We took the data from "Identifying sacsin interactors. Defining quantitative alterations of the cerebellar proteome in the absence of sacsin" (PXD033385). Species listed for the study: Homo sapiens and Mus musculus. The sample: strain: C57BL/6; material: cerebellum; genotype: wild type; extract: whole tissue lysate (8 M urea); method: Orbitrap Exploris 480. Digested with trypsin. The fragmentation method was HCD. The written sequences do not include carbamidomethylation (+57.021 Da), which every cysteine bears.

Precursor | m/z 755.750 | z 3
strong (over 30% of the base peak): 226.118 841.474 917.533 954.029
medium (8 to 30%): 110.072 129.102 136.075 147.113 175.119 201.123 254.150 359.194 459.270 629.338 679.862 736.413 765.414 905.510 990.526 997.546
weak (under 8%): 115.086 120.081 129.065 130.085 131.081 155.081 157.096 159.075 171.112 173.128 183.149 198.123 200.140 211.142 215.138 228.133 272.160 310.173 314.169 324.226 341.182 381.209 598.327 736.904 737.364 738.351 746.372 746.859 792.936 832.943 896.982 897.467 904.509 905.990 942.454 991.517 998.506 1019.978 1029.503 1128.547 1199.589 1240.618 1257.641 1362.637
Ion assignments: {"y15^2+": 841.474, "y17^2+": 954.029, "y8": 917.533, "internal PQ": 226.118, "b3-H2O": 254.150, "y8^2+": 459.270, "y18^2+": 997.546, "y11^2+": 629.338, "y12^2+": 679.862, "y13^2+": 736.413, "internal LS": 201.123, "b4": 359.194, "y1": 175.119, "y16^2+": 905.510, "immonium F": 120.081, "b2": 159.075, "internal PQ-CO": 198.123, "y16-NH3^2+": 896.982, "b3": 272.160, "internal LS-CO": 173.128, "b4-H2O": 341.182, "internal TL": 215.138, "internal PL": 211.142, "a2": 131.081, "internal PL-CO": 183.149, "internal PLL": 324.226}
Proposed sequence: GTLSPQPLLTPQDPAALSFRR
ID confidence: 0.99
Close rivals: none close
Theoretical neutral mass: 2264.2277 Da | Bonds covered: 10 of 20 | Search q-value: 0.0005 | Taxon: Mus musculus | Measured neutral mass: 2264.228 Da | Specificity: one end was not made by the enzyme